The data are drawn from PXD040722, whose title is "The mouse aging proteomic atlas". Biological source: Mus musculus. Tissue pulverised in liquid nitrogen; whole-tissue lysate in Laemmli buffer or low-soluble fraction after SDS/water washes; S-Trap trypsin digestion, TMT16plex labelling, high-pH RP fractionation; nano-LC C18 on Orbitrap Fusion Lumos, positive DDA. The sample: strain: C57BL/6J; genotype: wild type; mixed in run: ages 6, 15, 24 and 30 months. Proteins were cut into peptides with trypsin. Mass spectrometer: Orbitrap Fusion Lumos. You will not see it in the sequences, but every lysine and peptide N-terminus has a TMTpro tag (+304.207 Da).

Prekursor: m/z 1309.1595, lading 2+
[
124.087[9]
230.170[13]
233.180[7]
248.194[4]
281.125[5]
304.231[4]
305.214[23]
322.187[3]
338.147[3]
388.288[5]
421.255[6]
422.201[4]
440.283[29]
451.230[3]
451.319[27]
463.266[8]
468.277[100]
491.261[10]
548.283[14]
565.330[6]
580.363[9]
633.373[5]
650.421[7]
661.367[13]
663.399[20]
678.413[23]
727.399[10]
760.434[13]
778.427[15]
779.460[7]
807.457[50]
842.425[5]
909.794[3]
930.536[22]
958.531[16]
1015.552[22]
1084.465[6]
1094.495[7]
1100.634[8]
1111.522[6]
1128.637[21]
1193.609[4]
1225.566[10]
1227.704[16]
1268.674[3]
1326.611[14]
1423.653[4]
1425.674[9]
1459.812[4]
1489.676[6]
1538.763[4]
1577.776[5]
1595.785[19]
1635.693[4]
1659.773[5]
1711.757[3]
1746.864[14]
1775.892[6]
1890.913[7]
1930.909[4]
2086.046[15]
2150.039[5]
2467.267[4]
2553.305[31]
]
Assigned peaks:
| m/z | ion |
|---|---|
| 305.214 | tag ion |
| 421.255 | internal-HGII |
| 440.283 | a1 |
| 451.319 | y1 |
| 468.277 | b1 |
| 565.330 | b2 |
| 580.363 | y2 |
| 650.421 | a3 |
| 663.399 | y3-64 |
| 678.413 | b3 |
| 727.399 | y3 |
| 778.427 | y4-64 |
| 779.460 | a4 |
| 807.457 | b4 |
| 842.425 | y4 |
| 1111.522 | y6-64 |
| 1225.566 | y7-64 |
| 1227.704 | b8 |
| 1326.611 | y8-64 |
| 1746.864 | y12-64 |
| 1775.892 | b12 |
| 1890.913 | b13 |
| 2086.046 | y15-64 |
| 2150.039 | y15 |
Leading candidate: YPIEHGIITNW(diox)DDM(ox)EK, fairly high, 85%
Backbone bonds with an ion: 9 of 15
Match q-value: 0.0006
Precursor neutral mass: 2616.304 Da
Order taken from the database: H5-I8, T9-D12